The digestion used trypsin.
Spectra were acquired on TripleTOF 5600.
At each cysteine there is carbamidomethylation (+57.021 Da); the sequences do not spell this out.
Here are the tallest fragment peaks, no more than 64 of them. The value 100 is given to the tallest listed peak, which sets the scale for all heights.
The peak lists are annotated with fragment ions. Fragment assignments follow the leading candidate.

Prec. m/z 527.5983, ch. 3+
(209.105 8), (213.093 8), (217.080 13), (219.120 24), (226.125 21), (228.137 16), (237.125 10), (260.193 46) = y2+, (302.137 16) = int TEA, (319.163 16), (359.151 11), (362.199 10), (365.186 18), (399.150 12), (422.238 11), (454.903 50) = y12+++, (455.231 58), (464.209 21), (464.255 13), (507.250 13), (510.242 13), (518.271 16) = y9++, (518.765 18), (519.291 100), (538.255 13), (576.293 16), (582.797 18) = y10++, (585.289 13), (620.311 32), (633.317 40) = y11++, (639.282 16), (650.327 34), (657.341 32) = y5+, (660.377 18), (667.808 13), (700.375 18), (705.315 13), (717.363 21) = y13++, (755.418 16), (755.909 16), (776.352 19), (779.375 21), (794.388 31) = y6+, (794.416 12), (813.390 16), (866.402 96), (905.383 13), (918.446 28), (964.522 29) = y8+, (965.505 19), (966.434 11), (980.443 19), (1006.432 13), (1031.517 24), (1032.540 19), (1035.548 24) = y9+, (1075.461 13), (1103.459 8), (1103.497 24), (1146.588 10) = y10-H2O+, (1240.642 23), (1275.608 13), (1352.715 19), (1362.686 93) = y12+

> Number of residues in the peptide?
The peptide has 14 residues.

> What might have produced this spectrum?
FAPTEAGLHEMHIK
Confidence: confident